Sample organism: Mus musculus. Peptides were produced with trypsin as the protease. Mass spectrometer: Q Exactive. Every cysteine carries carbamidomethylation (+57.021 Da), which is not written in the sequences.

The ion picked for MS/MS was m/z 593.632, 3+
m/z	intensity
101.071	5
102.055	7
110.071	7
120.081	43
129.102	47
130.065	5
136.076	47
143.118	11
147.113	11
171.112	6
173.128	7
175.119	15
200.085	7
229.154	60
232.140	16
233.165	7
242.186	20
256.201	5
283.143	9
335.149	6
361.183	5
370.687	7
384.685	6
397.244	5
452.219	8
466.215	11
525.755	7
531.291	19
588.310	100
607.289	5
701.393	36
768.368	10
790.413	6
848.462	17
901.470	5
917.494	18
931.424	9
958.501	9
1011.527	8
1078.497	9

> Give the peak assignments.
y6	588.310
imm Y	136.076
imm F	120.081
y7	701.393
y5	531.291
y8	848.462
y2	232.140
y1	175.119
internal-LG-CO	143.118
b8++	466.215
b7	768.368
b8	931.424
b9	1078.497
y9	1011.527
imm E	102.055
imm H	110.071
b7++	384.685
b6++	335.149
internal-LG	171.112
y3	361.183

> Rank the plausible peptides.
NKSHDSVYFLGGLEGR
Confidence: 0.98
Next best: -

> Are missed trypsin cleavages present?
1, on the C-terminal side of K2.